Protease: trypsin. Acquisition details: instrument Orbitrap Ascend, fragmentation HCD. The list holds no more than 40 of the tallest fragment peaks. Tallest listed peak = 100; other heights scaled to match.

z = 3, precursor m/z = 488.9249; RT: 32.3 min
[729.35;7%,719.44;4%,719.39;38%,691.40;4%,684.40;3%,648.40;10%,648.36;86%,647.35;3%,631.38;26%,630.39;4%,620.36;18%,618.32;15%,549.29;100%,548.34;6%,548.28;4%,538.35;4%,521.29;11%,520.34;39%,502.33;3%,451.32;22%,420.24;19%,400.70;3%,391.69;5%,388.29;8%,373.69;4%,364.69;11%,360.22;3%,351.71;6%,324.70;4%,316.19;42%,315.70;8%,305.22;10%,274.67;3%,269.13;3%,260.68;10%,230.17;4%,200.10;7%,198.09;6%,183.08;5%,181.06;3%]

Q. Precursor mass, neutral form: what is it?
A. Mass (neutral) 1463.753 Da, computed as (m/z − 1.00728) × 3.

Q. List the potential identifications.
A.
1) (+304.21)-DEVAQS(+79.97)K(+304.21) - 99%

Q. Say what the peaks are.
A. 451.32: y1+ | 618.32: y2+ | 373.69: y3++ | 420.24: b1+ | 549.29: b2+ | 648.36: b3+ | 719.39: b4+ | 520.34: y2-H3PO4+ | 260.68: y2-H3PO4++ | 648.40: y3-H3PO4+ | 729.35: y3-NH3+ | 324.70: y3-H3PO4++ | 364.69: y3-H2O++ | 719.44: y4-H3PO4+ | 360.22: y4-H3PO4++ | 400.70: y4-NH3++ | 521.29: a2+ | 620.36: a3+ | 691.40: a4+ | 200.10: int AQ | 305.22: tag ion

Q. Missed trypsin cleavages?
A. Missed sites: 0.

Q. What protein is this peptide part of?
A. Ankyrin repeat domain-containing protein 6 (ANKRD6, Q9Y2G4), residues 293 to 299.

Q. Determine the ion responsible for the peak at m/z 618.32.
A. m/z 618.32 is y2+: the last 2 residues (SK), charge 1+.

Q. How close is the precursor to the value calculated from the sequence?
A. The computed m/z is 488.9245; the error is therefore +0.7 ppm.